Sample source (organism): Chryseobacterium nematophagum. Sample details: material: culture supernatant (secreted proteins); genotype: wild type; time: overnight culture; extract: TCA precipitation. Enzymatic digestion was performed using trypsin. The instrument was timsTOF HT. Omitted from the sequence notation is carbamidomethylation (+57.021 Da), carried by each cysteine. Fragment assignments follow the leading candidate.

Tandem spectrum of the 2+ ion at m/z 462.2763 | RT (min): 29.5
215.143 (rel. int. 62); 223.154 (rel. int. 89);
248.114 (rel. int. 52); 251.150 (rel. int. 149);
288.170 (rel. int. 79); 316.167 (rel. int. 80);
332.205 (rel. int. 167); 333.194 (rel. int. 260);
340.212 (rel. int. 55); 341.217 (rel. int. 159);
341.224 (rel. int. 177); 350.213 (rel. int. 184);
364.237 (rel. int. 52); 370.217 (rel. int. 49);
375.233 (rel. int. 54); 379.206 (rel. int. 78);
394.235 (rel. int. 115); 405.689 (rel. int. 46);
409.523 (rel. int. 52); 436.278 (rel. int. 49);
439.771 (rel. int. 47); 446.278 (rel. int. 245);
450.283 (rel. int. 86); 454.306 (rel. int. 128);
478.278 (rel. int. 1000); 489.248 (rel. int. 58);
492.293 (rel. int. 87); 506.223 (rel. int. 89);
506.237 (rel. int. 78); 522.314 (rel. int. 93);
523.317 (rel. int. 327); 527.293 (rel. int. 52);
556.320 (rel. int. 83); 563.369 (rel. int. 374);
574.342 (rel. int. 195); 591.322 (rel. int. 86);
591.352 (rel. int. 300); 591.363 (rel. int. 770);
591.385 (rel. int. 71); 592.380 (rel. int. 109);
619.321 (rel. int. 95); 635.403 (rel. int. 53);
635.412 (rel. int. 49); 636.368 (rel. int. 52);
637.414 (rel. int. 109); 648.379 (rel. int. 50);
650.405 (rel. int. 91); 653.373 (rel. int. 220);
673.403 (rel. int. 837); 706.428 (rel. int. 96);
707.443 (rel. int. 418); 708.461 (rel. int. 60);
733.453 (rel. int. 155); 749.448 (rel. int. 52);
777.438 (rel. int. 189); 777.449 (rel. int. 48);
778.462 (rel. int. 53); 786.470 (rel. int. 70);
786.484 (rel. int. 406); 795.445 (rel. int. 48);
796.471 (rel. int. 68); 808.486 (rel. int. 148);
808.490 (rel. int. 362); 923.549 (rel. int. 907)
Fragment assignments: 478.278 (b(4)+), 923.549 (p+), 673.403 (y(5)+), 591.363 (b(5)+), 786.484 (y(6)+), 563.369 (a(5)+), 333.194 (y(2)+), 446.278 (y(3)+), 574.342 (y(4)+), 777.438 (b(6)+), 350.213 (b(3)+), 332.205 (b(3)-H2O+), 341.217 (internal IVQ), 251.150 (b(2)+), 454.306 (internal IVQI), 223.154 (a(2)+), 450.283 (a(4)+), 316.167 (y(2)-NH3+), 749.448 (a(6)+)
Top candidate: HIVQIWK - firm
PTMs: none
Formula: C45H70N12O9
Calculated monoisotopic mass: 922.5389 Da
Bonds covered: 6 of 6
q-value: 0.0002
Measured neutral mass: 922.538 Da
Residues the ladder does not order: none